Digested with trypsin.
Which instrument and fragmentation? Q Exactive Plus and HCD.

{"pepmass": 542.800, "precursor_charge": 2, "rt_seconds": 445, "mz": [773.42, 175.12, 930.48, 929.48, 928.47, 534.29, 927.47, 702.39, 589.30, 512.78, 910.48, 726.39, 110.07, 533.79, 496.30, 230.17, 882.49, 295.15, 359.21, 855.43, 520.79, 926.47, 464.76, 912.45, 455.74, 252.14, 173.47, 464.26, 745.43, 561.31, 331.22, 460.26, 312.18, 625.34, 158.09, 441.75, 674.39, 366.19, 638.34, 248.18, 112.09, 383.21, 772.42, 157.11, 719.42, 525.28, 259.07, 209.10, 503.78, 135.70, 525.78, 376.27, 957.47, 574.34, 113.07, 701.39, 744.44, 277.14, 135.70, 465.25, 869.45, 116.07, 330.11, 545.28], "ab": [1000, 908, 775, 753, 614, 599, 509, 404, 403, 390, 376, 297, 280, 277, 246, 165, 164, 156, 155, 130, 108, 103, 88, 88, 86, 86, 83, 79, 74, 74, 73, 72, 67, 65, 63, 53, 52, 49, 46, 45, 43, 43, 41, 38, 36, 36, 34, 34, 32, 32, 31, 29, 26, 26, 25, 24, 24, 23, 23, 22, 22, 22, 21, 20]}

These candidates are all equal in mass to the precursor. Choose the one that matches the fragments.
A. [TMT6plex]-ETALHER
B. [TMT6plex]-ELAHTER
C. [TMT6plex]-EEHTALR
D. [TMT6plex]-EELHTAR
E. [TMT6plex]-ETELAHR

E; [TMT6plex]-ETELAHR. Matched b and y ion counts: 7 for A, 5 for B, 5 for C, 5 for D and 13 for E.

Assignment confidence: high
Peak annotations: 110.07 immonium H, 112.09 immonium R-17, 157.11 y(1)-18, 158.09 y(1)-17, 175.12 y(1), 209.10 int. AH, 230.17 cleaved tag, 295.15 y(2)-17, 312.18 y(2), 331.22 a(1), 359.21 b(1), 366.19 y(3)-17, 383.21 y(3), 455.74 b(6)^2, 460.26 b(2), 496.30 y(4), 533.79 prec-18^2, 534.29 prec-17^2, 561.31 a(3), 589.30 b(3), 625.34 y(5), 674.39 a(4), 702.39 b(4), 726.39 y(6), 745.43 a(5), 773.42 b(5), 882.49 a(6), 910.48 b(6)